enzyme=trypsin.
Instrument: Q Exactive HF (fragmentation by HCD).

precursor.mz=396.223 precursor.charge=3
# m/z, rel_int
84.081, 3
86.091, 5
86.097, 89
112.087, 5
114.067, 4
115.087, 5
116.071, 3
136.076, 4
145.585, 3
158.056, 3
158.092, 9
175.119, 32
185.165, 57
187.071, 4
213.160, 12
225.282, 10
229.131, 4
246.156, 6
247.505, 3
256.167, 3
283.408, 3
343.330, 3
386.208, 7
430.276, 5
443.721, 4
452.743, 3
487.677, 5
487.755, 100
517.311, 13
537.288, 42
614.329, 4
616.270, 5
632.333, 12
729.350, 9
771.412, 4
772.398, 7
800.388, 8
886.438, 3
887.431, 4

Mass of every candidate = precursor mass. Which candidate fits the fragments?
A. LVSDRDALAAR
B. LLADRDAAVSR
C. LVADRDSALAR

(C)

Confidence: 99%
Ions assigned:
487.755	y9++
86.097	L/I immonium
185.165	a2
537.288	y10++
175.119	y1
517.311	y5
632.333	y6
213.160	b2
158.092	y1-NH3
386.208	y7-NH3++
246.156	y2
430.276	y4
112.087	R-NH3 immonium
229.131	y2-NH3
614.329	y6-H2O
187.071	AD internal
443.721	y8-NH3++
771.412	y7-NH3
886.438	y8-NH3
256.167	ALA internal